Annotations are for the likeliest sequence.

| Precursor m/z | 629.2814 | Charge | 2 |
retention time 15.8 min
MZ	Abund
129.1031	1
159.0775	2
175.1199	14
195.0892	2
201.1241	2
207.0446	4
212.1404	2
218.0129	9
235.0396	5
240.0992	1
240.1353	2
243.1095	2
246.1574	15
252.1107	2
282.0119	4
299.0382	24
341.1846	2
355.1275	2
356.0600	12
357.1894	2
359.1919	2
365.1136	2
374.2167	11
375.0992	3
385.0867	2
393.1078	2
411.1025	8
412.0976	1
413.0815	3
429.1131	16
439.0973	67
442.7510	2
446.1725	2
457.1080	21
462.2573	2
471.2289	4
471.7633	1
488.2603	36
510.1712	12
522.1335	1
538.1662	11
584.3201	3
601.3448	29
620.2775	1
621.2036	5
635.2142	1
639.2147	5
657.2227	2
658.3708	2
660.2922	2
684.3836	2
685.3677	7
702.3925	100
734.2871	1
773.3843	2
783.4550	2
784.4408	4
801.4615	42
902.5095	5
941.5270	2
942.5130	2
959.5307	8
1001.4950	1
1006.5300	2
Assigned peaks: 175.1199 -> y1, 246.1574 -> y2, 374.2167 -> y3, 488.2603 -> y4, 601.3448 -> y5, 702.3925 -> y6, 801.4615 -> y7, 902.5095 -> y8, 959.5307 -> y9, 299.0382 -> b2, 356.0600 -> b3, 457.1080 -> b4, 657.2227 -> b6, 357.1894 -> y3-NH3, 471.2289 -> y4-NH3, 584.3201 -> y5-NH3, 684.3836 -> y6-H2O, 685.3677 -> y6-NH3, 783.4550 -> y7-H2O, 784.4408 -> y7-NH3, 442.7510 -> y8-H2O++, 941.5270 -> y9-H2O, 942.5130 -> y9-NH3, 235.0396 -> b2-CH4SO, 393.1078 -> b4-CH4SO, 439.0973 -> b4-H2O, 538.1662 -> b5-H2O, 639.2147 -> b6-H2O, 429.1131 -> a4, 620.2775 -> precursor-H2O++, 159.0775 -> internal-GT, 201.1241 -> internal-TV, 243.1095 -> internal-NQ, 359.1919 -> internal-GTVT
Assignment: C[+47.9847]M[+15.9949]GTVTLNQAR 0.90
Chemical formula: C47H84N16O20S2
Calculated mass: 1256.5489 Da
Precursor mass error: -0.5 ppm
Explained intensity: 85%
Backbone bonds with an ion: 9 of 10
Taxon: Homo sapiens
Precursor neutral mass: 1256.548 Da

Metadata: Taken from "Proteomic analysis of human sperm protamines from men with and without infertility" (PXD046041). The analysed material came from Homo sapiens. Conditions of this sample: material: sperm; extract: acid-extracted protamines, gel bands of protamine 1 and 2. Enzymatic digestion was performed using trypsin. Source instrument: Orbitrap Fusion Lumos.